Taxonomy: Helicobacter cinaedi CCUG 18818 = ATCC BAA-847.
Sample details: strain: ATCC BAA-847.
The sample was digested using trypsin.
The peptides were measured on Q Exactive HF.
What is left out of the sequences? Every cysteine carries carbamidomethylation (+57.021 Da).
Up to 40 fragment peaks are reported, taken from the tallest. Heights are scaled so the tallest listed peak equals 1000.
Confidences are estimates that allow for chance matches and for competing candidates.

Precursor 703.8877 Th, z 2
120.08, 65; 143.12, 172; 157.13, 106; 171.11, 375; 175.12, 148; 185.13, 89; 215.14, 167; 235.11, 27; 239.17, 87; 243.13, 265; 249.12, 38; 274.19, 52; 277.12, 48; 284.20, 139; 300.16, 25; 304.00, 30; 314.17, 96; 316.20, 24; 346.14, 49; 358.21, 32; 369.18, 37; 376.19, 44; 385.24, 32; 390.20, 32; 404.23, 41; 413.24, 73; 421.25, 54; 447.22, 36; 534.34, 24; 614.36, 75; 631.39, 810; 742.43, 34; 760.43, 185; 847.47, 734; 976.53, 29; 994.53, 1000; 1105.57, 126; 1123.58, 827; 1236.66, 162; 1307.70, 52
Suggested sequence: VAIEFSEPLFVR
Conf.: 99%
Alternatives: none found
Modified residues: none; Chemical formula: C67H103N15O18; Precursor error: +0.2 ppm; Backbone bonds with an ion: 11 of 11; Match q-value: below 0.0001; Source protein: 5-methyltetrahydropteroyltriglutamate--homocysteine S-methyltransferase (metE, A0AAI8QHW5); Protein's organism: Helicobacter cinaedi
Peak identities:
120.08 imm. F
143.12 a2
157.13 internal AI-CO
171.11 b2
175.12 y1
185.13 internal AI
215.14 internal IE-CO
235.11 internal FS
243.13 internal IE
249.12 internal EF-CO
274.19 y2
277.12 internal EF
284.20 b3
314.17 internal AIE
358.21 internal PLF
385.24 a4
390.20 internal IEF
404.23 y3-NH3
413.24 b4
421.25 y3
534.34 y4
614.36 y5-NH3
631.39 y5
742.43 y6-H2O
760.43 y6
847.47 y7
976.53 y8-H2O
994.53 y8
1105.57 y9-H2O
1123.58 y9
1236.66 y10
1307.70 y11